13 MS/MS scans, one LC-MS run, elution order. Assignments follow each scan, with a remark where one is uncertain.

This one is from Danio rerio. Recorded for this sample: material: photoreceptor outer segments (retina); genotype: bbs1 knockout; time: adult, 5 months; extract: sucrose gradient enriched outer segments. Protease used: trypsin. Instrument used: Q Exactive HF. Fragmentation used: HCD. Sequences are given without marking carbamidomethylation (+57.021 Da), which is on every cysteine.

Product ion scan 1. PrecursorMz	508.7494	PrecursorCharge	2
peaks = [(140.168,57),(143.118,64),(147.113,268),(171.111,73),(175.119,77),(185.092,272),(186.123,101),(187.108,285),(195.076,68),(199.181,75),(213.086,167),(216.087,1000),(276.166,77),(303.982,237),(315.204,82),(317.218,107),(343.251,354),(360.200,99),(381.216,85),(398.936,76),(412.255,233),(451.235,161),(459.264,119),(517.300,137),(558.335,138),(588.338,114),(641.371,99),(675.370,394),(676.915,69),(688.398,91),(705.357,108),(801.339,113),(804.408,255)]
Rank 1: DPESAAEAVK [0.99]
Modifications: none
Molecular formula: C42H69N11O18
Calculated mass: 1015.4822 Da
Bonds covered: 7 of 9
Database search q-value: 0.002
Precursor neutral mass: 1015.484 Da
Order not fixed by the main ion series: A6-E7, A8-V9
Ions assigned: 675.370 y7, 185.092 a2, 147.113 y1, 804.408 y8, 213.086 b2, 451.235 y9++, 517.300 y5, 588.338 y6, 317.218 y3, 195.076 b2-H2O

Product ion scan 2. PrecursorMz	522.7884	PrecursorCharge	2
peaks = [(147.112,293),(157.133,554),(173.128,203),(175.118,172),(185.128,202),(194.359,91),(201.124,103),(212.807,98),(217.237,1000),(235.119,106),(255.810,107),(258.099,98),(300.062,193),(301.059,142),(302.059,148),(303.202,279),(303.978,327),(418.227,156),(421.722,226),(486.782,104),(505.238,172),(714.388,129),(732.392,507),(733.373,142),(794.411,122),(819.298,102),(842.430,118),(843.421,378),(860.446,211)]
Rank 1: ALQSQVDGVK [0.90]
Modifications: none
Molecular formula: C44H77N13O16
Calculated mass: 1043.5611 Da
Bonds covered: 5 of 9
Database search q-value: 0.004
Precursor neutral mass: 1043.562 Da
Order not fixed by the main ion series: A1-L2, S4-V6, G8-V9
Ions assigned: 157.133 a2, 732.392 y7, 843.421 y8-NH3, 147.112 y1, 303.202 y3, 421.722 y8-H2O++, 860.446 y8, 185.128 b2, 418.227 y4, 842.430 y8-H2O

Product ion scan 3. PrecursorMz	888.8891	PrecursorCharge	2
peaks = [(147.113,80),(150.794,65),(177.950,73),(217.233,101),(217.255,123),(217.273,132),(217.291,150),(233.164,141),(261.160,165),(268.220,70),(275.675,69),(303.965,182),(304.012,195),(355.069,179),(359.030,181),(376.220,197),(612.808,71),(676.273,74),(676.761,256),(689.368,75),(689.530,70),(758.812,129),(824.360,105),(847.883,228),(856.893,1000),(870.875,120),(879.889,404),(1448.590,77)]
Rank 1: none found
Precursor neutral mass: 1775.764 Da

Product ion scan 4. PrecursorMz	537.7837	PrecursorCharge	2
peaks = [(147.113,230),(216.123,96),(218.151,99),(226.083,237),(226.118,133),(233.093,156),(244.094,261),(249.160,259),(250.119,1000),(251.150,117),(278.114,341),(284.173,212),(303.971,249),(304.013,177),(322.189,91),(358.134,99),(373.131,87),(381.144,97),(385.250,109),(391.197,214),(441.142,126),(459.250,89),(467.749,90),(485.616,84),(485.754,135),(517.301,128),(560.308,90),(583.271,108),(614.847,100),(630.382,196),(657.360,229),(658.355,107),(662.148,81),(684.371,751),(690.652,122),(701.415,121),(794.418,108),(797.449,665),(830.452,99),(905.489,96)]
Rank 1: NYISEALHK [0.50]
Precursor neutral mass: 1073.553 Da
Ions assigned: 250.119 a2, 684.371 y6, 797.449 y7, 278.114 b2, 147.113 y1, 391.197 b3, 284.173 y2, 251.150 int LH, 322.189 int ALH

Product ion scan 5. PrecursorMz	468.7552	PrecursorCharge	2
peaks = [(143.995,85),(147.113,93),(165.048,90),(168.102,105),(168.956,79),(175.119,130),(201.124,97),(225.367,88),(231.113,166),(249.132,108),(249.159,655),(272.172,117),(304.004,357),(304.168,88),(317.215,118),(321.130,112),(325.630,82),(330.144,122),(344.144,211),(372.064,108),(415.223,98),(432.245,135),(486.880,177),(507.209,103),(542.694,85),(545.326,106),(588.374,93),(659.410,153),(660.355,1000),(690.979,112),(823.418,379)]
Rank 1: LYDIDVAK [0.98]
Modifications: none
Molecular formula: C43H69N9O14
Calculated mass: 935.4964 Da
Bonds covered: 6 of 7
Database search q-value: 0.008
Precursor neutral mass: 935.496 Da
Order not fixed by the main ion series: V6-A7
Ions assigned: 660.355 y6, 249.159 a2, 823.418 y7, 344.144 int DID, 432.245 y4, 317.215 y3, 545.326 y5, 507.209 int YDID, 415.223 y4-NH3, 201.124 y2-NH3, 147.113 y1

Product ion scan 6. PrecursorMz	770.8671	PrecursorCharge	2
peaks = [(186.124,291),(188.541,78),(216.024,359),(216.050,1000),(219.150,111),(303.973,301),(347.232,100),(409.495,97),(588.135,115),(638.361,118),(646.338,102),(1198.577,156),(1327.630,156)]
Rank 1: NVEGQDM(+15.99)LYQSLK [0.80]
Precursor neutral mass: 1539.720 Da
Ions assigned: 186.124 a2, 1327.630 y11, 1198.577 y10, 638.361 y5, 347.232 y3

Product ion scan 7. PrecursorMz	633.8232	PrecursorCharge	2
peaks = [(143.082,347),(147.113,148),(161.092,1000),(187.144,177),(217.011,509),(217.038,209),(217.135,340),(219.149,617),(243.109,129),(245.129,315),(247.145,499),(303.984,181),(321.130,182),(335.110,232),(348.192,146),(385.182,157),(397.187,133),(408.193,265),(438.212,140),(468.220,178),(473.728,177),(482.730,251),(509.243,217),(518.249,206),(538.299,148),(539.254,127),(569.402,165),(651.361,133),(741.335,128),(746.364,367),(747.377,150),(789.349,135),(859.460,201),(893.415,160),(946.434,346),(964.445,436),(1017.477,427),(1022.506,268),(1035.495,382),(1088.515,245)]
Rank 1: LMYNSSDPVLK [0.25] / PFYLGGVAEDAK [0.20]
Precursor neutral mass: 1265.632 Da
Ions assigned (top candidate): 217.135 a2, 245.129 b2, 1022.506 y9, 408.193 b3, 859.460 y8, 147.113 y1

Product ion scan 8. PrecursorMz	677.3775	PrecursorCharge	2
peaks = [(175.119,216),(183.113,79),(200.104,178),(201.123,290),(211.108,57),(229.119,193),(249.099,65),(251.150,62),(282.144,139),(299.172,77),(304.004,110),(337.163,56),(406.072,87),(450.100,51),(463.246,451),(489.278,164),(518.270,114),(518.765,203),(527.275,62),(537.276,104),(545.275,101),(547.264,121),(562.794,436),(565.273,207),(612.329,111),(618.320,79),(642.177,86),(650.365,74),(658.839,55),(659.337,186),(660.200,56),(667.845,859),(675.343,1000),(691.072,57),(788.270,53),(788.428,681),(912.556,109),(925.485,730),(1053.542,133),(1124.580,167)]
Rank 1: AQQNPTLLAELR [0.30]
Precursor neutral mass: 1352.740 Da
Ions assigned: 175.119 y1, 200.104 b2, 912.556 y8

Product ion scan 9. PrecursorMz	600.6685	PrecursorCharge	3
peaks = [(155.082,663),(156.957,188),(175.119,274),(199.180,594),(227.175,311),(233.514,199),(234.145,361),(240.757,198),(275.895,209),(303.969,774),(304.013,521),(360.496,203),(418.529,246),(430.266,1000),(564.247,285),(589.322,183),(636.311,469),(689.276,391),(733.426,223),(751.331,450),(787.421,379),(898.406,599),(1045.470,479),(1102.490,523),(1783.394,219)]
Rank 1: ILSDVTHSTIFGVPVSK [0.85]
Modifications: none
Molecular formula: C82H134N20O25
Calculated mass: 1798.9829 Da
Bonds covered: 4 of 16
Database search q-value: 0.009
Precursor neutral mass: 1798.984 Da
Order not fixed by the main ion series: S3-I10, F11-V13, P14-V15, S16-K17
Ions assigned: 430.266 y4, 199.180 a2, 787.421 y15++, 234.145 y2, 227.175 b2, 733.426 y7

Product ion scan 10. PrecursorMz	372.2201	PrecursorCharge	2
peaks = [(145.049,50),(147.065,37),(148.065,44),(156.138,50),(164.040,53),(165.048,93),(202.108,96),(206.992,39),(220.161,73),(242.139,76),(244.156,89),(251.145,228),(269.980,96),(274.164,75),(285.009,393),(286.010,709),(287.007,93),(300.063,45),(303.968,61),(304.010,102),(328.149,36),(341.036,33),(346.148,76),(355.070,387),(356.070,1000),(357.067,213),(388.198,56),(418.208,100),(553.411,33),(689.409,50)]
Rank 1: unknown
Precursor neutral mass: 742.426 Da

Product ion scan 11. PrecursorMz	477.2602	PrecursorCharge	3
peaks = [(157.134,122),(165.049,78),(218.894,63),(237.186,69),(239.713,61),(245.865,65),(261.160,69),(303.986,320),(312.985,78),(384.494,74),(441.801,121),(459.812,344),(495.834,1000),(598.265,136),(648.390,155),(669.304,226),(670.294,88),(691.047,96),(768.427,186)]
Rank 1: HILGLNIAEYMR [0.85]
Modifications: none
Molecular formula: C64H104N18O17S
Calculated mass: 1428.7548 Da
Bonds covered: 3 of 11
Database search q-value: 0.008
Precursor neutral mass: 1428.759 Da
Order not fixed by the main ion series: H1-N6, E9-R12
Ions assigned: 669.304 y5, 648.390 b6, 598.265 y4

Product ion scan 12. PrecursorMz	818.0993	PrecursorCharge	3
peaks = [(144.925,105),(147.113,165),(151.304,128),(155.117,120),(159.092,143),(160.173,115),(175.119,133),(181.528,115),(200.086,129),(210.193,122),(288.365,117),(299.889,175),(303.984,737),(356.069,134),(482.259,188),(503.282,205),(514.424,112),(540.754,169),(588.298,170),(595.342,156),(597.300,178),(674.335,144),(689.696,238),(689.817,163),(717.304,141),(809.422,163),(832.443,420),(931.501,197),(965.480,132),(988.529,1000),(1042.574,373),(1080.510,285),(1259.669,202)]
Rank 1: GTHMGPSEIGLLATVGVTEVEVQK [0.90]
Modifications: none
Molecular formula: C106H178N28O36S
Calculated mass: 2451.2679 Da
Bonds covered: 7 of 23
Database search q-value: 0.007
Precursor neutral mass: 2451.276 Da
Order not fixed by the main ion series: G1-L11, A13-V15, T18-V20, E21-Q23
Ions assigned: 988.529 y9, 832.443 y7, 1080.510 b11, 503.282 y4, 1259.669 y12, 931.501 y8, 597.300 b12++, 588.298 b12-H2O++, 540.754 b11++, 147.113 y1, 674.335 b14-H2O++

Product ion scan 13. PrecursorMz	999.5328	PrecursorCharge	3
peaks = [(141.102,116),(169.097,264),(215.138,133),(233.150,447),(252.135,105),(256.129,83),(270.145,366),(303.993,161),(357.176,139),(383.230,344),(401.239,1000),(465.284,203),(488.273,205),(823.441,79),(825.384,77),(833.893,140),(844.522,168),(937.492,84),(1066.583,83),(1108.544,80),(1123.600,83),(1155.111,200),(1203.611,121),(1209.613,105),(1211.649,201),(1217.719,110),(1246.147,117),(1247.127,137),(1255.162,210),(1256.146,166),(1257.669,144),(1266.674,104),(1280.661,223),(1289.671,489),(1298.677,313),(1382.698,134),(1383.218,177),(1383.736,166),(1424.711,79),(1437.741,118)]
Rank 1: no confident match
Precursor neutral mass: 2995.577 Da